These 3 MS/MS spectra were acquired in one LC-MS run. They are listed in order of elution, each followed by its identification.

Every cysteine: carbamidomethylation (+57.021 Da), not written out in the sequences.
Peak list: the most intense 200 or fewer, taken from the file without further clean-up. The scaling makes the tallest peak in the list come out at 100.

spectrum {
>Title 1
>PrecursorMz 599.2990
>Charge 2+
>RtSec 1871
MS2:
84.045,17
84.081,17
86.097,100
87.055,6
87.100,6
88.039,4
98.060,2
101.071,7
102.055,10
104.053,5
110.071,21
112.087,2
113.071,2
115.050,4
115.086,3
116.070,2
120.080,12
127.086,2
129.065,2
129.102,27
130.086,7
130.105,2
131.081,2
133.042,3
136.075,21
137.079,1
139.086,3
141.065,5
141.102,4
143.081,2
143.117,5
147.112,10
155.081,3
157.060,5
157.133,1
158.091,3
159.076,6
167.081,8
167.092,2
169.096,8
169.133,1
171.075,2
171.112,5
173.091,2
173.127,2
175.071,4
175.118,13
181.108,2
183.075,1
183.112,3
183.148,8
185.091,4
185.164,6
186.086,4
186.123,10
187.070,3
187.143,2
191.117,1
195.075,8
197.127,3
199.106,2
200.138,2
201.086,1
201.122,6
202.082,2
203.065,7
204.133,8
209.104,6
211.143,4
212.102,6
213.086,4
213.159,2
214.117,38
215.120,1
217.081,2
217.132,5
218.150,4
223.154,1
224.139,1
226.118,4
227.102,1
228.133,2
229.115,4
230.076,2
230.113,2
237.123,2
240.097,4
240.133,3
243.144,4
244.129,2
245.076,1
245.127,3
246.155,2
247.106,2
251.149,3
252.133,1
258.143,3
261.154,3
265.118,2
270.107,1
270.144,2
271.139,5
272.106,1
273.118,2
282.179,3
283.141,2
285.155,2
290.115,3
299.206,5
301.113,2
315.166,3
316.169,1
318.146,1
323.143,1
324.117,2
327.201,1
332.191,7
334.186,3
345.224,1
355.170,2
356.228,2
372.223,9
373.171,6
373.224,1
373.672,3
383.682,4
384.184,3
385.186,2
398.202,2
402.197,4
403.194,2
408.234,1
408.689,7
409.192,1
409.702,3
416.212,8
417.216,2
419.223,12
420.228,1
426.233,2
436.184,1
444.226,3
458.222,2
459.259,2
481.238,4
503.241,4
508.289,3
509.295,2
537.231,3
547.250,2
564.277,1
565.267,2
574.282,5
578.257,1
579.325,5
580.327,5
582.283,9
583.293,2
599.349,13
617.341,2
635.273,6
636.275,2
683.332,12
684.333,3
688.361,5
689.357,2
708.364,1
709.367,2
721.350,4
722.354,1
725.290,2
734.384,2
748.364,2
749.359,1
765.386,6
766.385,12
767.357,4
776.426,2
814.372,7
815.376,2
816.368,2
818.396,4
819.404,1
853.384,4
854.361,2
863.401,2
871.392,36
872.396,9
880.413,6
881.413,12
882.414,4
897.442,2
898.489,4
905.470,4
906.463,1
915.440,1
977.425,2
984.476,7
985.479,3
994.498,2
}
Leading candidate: GGVIGMTYSNAK
Confidence in the match: 99%
Monoisotopic mass: 1196.5860 Da; Mass error: -2.1 ppm; Order not fixed by the main ion series: none
Peak assignments:
immonium K-NH3 84.081
immonium L/I 86.097
a2 87.055
immonium L/I iso1 87.100
immonium M 104.053
b2 115.050
y1-H2O 129.102
y1-NH3 130.086
y1-H2O iso1 130.105
immonium Y 136.075
immonium Y iso1 137.079
int IG-CO 143.117
y1 147.112
int NA-CO 158.091
int IG 171.112
int VI-CO 185.164
int NA 186.086
a3 186.123
y2-H2O 200.138
y2-NH3 201.122
int SN 202.082
int VI 213.159
b3 214.117
b3 iso1 215.120
y2 218.150
int TY-CO 237.123
int TY-H2O 247.106
int TY 265.118
int GMT-H2O 272.106
int SNA 273.118
int GMT 290.115
a4 299.206
y3-NH3 315.166
b4 327.201
y3 332.191
y4-NH3 402.197
y4 419.223
y4 iso1 420.228
y5-H2O 564.277
y5 582.283
y6 683.332
y6 iso1 684.333
y7 814.372
y7 iso1 815.376
y8-H2O 853.384
y8-NH3 854.361
y8 871.392
y8 iso1 872.396
y9 984.476
y9 iso1 985.479
Probable co-eluting peptide: SDLDGEAYVAR, 2+, precursor 598.28. Ions: y1 175.118, b2 203.065, y2 246.155, y3 345.224, y5 579.325, y6 708.364, y7 765.386, y8 880.413

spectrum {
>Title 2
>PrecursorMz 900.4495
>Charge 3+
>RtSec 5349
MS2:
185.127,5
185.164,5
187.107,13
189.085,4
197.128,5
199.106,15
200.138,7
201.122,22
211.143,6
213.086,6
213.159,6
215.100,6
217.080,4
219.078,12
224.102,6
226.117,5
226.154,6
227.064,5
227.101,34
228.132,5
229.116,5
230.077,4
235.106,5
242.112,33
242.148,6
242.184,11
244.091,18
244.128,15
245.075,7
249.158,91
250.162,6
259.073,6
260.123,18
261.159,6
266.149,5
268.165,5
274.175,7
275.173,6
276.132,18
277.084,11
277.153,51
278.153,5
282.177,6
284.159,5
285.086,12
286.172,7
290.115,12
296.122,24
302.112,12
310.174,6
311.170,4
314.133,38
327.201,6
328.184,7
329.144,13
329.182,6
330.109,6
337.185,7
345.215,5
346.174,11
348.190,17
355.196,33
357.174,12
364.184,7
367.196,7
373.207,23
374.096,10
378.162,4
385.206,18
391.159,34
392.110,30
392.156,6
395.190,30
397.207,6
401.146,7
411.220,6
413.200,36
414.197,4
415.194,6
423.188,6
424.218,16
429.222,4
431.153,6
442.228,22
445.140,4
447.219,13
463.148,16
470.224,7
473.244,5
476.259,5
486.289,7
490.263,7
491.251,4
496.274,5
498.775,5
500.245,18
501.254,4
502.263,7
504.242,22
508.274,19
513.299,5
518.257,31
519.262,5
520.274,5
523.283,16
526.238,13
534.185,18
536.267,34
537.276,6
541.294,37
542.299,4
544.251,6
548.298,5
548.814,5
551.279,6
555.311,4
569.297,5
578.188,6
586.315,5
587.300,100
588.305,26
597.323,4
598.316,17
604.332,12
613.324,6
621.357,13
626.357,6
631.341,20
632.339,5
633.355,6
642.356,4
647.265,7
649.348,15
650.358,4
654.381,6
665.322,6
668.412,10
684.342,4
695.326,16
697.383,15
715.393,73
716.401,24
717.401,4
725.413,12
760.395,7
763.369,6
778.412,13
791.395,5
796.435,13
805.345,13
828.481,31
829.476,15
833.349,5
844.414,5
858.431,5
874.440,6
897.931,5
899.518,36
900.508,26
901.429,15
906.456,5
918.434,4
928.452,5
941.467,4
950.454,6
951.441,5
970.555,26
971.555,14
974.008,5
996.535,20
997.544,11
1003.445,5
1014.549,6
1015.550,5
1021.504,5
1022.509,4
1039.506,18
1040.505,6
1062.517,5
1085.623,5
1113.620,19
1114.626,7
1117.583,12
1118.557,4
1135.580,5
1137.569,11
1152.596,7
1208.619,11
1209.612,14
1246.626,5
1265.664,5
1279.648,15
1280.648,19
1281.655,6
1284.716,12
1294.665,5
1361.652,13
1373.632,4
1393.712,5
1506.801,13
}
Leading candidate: YLSTALFQDLWDEM[Oxidation]AALKPESVGV
Confidence in the match: 99%
Monoisotopic mass: 2698.3200 Da; Mass error: +2.5 ppm; Order not fixed by the main ion series: Y1-L2, T4-A5, F7-D9, P19-S21, V22-V24
Peak assignments:
int SVG-H2O 226.117
int STA-H2O 242.112
int SVG 244.128
a2 249.158
a2 iso1 250.162
int STA 260.123
int TAL-H2O 268.165
y3 274.175
b2 277.153
int TAL 286.172
int M[Oxidation]AA 290.115
int PES-H2O 296.122
int PES 314.133
int KPE-H2O 337.185
b3-H2O 346.174
int KPE 355.196
int QDL 357.174
b3 364.184
int LSTA 373.207
int FQD 391.159
int DEM[Oxidation] 392.110
int PESV 413.200
int DLW 415.194
int WDE 431.153
int KPES 442.228
b4-H2O 447.219
int DEM[Oxidation]A 463.148
int PESVG 470.224
int LFQD 504.242
a5 508.274
b5-H2O 518.257
b5-H2O iso1 519.262
b5 536.267
y6-H2O 569.297
int WDEM[Oxidation] 578.188
y6 587.300
y6 iso1 588.305
a6 621.357
b6-H2O 631.341
b6-H2O iso1 632.339
b6 649.348
y7-H2O 697.383
y7 715.393
y7 iso1 716.401
y7 iso2 717.401
b7-H2O 778.412
y8 828.481
b8-H2O 906.456
y10 970.555
y10 iso1 971.555
b9-H2O 1021.504
b9-H2O iso1 1022.509
b9 1039.506
b9 iso1 1040.505
y11 1117.583
b10-NH3 1135.580
b10 1152.596
y12 1246.626
y13 1361.652

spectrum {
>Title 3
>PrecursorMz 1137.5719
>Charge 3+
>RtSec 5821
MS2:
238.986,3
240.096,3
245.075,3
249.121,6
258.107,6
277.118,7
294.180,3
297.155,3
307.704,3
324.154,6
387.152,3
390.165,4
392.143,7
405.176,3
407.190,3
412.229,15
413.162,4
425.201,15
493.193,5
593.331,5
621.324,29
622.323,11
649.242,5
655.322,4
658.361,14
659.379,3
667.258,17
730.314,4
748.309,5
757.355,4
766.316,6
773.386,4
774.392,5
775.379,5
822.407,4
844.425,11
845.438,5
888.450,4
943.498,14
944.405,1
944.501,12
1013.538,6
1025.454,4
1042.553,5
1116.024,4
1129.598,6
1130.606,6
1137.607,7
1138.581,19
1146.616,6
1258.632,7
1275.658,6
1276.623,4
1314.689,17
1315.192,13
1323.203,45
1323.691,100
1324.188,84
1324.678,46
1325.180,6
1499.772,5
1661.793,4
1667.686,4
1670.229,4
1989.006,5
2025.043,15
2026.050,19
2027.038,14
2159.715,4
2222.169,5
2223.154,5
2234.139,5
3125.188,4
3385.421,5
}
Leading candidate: SSTFEDVPPETPVPLTVDEIQSVVADFVHGAK
Confidence in the match: 90%
Monoisotopic mass: 3409.6929 Da; Mass error: +0.3 ppm; Order not fixed by the main ion series: S1-D6, P8-V13, P14-D18, E19-Q21, F27-V28, H29-K32
Peak assignments:
b3-H2O 258.107
int VPP 294.180
int PPE 324.154
int FED 392.143
b4-H2O 405.176
y4 412.229
int PPET 425.201
int TFED 493.193
int PPETPV 621.324
int PPETPV iso1 622.323
b6-H2O 649.242
int PLTVDE 655.322
y6 658.361
b6 667.258
b7-H2O 748.309
b7 766.316
y7 773.386
y8 844.425
y9 943.498
y9 iso1 944.501
y10 1042.553
y11 1129.598
y11 iso1 1130.606
y25-NH3++ 1314.689
y25-NH3++ iso1 1315.192
y25++ 1323.203
y14 1499.772
y19 2025.043
y19 iso1 2026.050
y19 iso2 2027.038

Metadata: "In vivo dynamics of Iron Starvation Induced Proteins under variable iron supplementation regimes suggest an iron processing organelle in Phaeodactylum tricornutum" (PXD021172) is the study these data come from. Material from Phaeodactylum tricornutum was analysed. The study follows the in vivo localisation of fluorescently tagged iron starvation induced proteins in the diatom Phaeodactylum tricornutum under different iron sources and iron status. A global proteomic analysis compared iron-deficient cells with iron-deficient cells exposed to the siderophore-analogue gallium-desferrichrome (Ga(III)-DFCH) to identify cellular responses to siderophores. Sample conditions: material: cells. The sample was digested using trypsin. The data come from Q Exactive Plus.